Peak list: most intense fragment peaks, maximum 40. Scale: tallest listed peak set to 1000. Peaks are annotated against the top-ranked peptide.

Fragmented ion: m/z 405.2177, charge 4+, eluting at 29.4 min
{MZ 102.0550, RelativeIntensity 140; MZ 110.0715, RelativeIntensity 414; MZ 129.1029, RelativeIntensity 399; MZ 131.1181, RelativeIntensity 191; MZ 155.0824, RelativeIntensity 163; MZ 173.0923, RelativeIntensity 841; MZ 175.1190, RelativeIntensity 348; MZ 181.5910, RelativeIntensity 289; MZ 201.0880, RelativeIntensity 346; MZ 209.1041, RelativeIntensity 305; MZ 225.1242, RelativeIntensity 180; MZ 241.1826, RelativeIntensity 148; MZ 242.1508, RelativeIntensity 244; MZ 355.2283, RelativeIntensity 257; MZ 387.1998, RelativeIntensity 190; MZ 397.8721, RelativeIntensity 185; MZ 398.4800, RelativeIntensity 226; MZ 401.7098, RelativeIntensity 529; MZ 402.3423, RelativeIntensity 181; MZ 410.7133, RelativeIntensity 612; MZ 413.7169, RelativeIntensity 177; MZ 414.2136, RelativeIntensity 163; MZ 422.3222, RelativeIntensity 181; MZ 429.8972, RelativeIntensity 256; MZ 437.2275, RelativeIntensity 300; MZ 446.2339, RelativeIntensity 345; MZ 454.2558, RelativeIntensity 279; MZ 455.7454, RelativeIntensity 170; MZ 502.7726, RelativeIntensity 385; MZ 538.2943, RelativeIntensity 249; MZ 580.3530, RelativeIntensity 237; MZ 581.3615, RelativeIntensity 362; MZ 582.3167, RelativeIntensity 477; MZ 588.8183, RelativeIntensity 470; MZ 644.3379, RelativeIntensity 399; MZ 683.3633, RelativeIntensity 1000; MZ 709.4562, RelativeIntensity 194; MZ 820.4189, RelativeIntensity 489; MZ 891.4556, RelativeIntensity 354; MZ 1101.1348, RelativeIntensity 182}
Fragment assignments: {"y(1) +R": 175.1190, "y(4) +HAA": 454.2558, "y(5) +Q": 582.3167, "y(6) +T": 683.3633, "y(7) +H": 820.4189, "y(7)++": 410.7133, "y(8) +A": 891.4556, "y(8)++": 446.2339, "y(9)++ +L": 502.7726, "y(10)++ +A": 538.2943, "y(11)++ +T": 588.8183, "b(2) +AE": 201.0880, "y(4)-NH3": 437.2275, "y(7)-H2O++": 401.7098, "y(12)-NH3++": 644.3379, "a(2)": 173.0923, "internal AH": 209.1041, "internal LQ": 242.1508, "Imm-E": 102.0550, "Imm-H": 110.0715}
Rank 1: AELQTALAHTQHAAR
Confidence: near certain, 99%
Formula: C68H112N24O22 | Monoisotopic mass: 1616.8383 Da | Precursor mass error: +2.1 ppm | Explained intensity: 66% | Source protein: Golgin subfamily A member 2 (GOLGA2, Q08379) | Protein's organism: Homo sapiens

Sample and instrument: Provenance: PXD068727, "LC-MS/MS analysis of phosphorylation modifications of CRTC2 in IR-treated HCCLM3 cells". Sample source (organism): Homo sapiens. Sample details: strain: HCCLM3; material: cells; treatment: ionizing irradiation; extract: CRTC2 pull-down, tryptic digest. Proteins were cut into peptides with trypsin. Instrument: Orbitrap Eclipse (fragmentation by HCD).